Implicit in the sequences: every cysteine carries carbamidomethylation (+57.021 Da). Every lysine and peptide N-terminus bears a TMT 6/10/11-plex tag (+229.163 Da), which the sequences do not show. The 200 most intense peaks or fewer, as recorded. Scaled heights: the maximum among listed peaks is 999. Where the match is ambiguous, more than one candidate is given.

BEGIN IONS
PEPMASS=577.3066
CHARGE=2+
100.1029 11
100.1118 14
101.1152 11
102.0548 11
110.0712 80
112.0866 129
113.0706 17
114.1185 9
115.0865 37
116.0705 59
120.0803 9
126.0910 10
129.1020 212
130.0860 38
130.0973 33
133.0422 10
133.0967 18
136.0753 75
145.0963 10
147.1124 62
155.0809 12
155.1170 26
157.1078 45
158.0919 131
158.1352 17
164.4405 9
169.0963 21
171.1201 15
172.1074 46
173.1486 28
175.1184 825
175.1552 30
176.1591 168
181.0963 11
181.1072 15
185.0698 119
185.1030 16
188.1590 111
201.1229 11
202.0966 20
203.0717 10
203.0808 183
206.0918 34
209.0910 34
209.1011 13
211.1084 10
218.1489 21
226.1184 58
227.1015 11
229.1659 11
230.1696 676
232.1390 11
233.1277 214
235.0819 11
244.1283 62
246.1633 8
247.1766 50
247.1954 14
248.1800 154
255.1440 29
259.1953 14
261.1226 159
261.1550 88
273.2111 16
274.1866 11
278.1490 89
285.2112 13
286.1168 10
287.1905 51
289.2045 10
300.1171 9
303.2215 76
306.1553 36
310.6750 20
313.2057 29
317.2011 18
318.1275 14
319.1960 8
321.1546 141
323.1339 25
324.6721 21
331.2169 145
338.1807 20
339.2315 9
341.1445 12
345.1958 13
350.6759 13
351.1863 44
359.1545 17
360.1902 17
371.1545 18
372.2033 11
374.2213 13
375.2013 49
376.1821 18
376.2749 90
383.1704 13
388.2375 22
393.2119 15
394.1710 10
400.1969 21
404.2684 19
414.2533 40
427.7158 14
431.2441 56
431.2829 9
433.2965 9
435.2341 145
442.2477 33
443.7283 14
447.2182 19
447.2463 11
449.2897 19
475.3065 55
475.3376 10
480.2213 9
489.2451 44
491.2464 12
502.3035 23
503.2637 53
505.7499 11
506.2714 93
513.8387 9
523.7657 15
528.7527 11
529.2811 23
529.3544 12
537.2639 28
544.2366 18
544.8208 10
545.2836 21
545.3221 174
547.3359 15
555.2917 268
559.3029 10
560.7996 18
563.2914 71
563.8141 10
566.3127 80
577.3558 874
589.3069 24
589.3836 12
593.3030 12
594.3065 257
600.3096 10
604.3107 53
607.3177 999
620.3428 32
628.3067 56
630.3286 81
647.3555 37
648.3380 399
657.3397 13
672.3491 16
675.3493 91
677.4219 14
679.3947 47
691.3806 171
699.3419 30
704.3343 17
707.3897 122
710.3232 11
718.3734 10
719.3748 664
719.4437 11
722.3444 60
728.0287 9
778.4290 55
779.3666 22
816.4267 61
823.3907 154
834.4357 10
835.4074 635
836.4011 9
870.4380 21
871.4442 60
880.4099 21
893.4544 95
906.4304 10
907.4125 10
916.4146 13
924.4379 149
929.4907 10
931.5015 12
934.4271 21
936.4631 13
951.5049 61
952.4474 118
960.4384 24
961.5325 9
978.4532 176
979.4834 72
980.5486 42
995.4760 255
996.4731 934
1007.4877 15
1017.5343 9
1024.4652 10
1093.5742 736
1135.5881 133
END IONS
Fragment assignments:
m/z 175.12: y1
m/z 338.18: y2
m/z 435.23: y3
m/z 506.27: y4
m/z 607.32: y5
m/z 722.34: y6
m/z 823.39: y7
m/z 331.22: b1
m/z 648.34: b4
m/z 719.37: b5
m/z 816.43: b6
m/z 979.48: b7
m/z 157.11: y1-H2O
m/z 158.09: y1-NH3
m/z 321.15: y2-NH3
m/z 489.25: y4-NH3
m/z 589.31: y5-H2O
m/z 704.33: y6-H2O
m/z 414.25: b2-H2O
m/z 529.28: b3-H2O
m/z 630.33: b4-H2O
m/z 303.22: a1
m/z 404.27: a2
m/z 620.34: a4
m/z 691.38: a5
m/z 300.12: internal TDT-H2O
m/z 318.13: internal TDT
m/z 112.09: immonium R-NH3
m/z 136.08: immonium Y
m/z 230.17: whole tag
Hits:
  TTDTAPYR: 99%
Backbone bonds with an ion: 7 of 7
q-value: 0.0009
Protein: Lipase domain-containing protein (NEMVEDRAFT_v1g93321, A7RTQ3)
Location: 315-322
Measured neutral mass: 1152.599 Da
Residues whose order the peaks leave open: none

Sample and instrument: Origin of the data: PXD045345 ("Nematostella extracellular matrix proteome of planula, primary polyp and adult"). The sample material stems from Nematostella vectensis. Sample conditions: material: decellularized mesoglea (extracellular matrix). Protein cleavage by trypsin. Mass spectrometer: Q Exactive.